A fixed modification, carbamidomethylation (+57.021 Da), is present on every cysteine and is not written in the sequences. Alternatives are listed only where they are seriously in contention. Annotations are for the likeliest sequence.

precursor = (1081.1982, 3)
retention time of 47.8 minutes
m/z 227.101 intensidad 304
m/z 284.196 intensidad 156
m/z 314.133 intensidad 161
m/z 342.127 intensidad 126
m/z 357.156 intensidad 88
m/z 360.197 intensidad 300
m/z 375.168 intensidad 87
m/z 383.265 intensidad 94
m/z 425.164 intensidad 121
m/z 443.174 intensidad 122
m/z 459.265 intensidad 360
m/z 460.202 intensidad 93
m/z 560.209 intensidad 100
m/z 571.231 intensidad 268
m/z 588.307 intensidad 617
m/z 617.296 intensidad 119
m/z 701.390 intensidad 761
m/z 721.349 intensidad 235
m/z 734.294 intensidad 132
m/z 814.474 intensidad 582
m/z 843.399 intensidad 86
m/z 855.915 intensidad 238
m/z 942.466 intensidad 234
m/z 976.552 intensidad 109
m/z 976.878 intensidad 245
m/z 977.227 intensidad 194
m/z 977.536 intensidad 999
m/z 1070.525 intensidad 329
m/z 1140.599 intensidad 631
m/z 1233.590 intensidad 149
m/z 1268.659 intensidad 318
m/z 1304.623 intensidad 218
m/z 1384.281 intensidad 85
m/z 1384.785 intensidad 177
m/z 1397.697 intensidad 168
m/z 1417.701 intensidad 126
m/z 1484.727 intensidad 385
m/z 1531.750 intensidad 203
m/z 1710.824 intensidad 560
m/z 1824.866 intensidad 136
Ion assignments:
m/z 360.197: y3 +NAR
m/z 459.265: y4 +V
m/z 588.307: y5 +E
m/z 701.390: y6 +I
m/z 814.474: y7 +I
m/z 977.536: y8 +Y
m/z 1140.599: y9 +Y
m/z 1268.659: y10 +Q
m/z 1397.697: y11 +E
m/z 1484.727: y12 +S
m/z 1710.824: y14 +PE
m/z 855.915: y14^2
m/z 1824.866: y15 +N
m/z 284.196: b3 +LGI
m/z 383.265: b4 +V
m/z 843.399: b8
m/z 942.466: b9 +V
m/z 1070.525: b10 +Q
m/z 1233.590: b11 +Y
m/z 1304.623: b12 +A
m/z 1417.701: b13 +L
m/z 1531.750: b14 +N
m/z 227.101: PE internal
m/z 314.133: PES internal
m/z 443.174: PESE internal
m/z 571.231: PESEQ internal
m/z 734.294: PESEQY internal
Candidates, best first:
- LGIVGECNVQYALNPESEQYYIIEVNAR, probability 0.99
Modified residues: only the fixed ones | Molecular formula: C143H221N37O47S | Calculated mass: 3240.5761 Da | Share of listed intensity explained: 83% | Cleavages seen: 19 of 27 | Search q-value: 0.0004 | Precursor neutral mass: 3240.573 Da | Cleavage: one end was not made by the enzyme

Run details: Sample from Homo sapiens. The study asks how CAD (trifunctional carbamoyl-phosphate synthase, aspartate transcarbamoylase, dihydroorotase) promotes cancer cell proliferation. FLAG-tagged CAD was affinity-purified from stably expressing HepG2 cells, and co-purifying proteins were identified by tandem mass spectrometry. Recorded for this sample: strain: HepG2; material: cell lysate; genotype: stable expression of FLAG-tagged CAD; treatment: pull-down with bait FLAG-CAD; extract: anti-FLAG M2 affinity purification, on-bead tryptic digest. Digestion of the proteins employed trypsin. Measured on Q Exactive (HCD).